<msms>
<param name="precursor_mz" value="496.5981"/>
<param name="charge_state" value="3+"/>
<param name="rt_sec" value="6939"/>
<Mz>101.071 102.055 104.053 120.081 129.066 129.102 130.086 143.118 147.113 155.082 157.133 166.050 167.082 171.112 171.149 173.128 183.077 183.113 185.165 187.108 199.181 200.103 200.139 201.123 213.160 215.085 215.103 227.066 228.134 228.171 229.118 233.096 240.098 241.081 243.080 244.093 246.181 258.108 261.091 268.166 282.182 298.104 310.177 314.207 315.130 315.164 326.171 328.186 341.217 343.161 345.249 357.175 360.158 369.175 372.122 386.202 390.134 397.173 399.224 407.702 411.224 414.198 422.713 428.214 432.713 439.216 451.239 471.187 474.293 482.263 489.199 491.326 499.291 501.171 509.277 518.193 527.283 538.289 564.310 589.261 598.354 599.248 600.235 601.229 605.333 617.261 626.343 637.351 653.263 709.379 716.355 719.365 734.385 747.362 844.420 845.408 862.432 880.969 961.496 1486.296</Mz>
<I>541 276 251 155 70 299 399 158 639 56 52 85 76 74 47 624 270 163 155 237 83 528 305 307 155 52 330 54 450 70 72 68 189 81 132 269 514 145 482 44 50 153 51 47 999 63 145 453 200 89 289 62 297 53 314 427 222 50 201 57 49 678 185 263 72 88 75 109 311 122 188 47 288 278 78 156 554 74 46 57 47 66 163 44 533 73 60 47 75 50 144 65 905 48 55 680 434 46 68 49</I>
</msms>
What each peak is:
y1 +K: 147.11
y2 +V: 246.18
y3 +V: 345.25
y3²⁺: 173.13
y4 +E: 474.29
y5 +M: 605.33
y7 +QE: 862.43
y8 +V: 961.50
b2 +AQ: 200.10
b3 +D: 315.13
b4 +V: 414.20
b5 +L: 527.28
y1-H2O: 129.10
y1-NH3: 130.09
y2-H2O: 228.17
y7-H2O: 844.42
y7-NH3: 845.41
y7-H2O²⁺: 422.71
b2-NH3: 183.08
b3-NH3: 298.10
b4-NH3: 397.17
b5-H2O: 509.28
a4: 386.20
a5: 499.29
int(VL-CO): 185.17
int(DV-CO): 187.11
int(VQ-CO): 200.14
int(EV-CO): 201.12
int(VL): 213.16
int(DV): 215.10
int(VQ): 228.13
int(EV): 229.12
int(EM-CO): 233.10
int(QE-H2O): 240.10
int(EM-H2O): 243.08
int(QD): 244.09
int(QE): 258.11
int(EM): 261.09
int(DVL): 328.19
int(LVQ): 341.22
int(QDV): 343.16
int(VQE): 357.18
int(MEV): 360.16
int(EME-H2O): 372.12
int(EME): 390.13
int(EMEV): 489.20
int(QEME): 518.19
Q immonium: 101.07
E immonium: 102.06
M immonium: 104.05
Sequence: AQDVLVQEMEVVK
Estimated confidence: firm, 99%
Not ruled out: none
Modified residues: none
Molecular formula: C64H110N16O22S
Backbone bonds with an ion: 10 of 12
Protein match: Cell division cycle 5-like protein (CDC5L, Q99459)

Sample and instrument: The biological material was derived from Homo sapiens. Experimental condition: method: Q Exactive, LC-MS/MS. The peptides result from digestion with trypsin. Note that fragmentation was by HCD.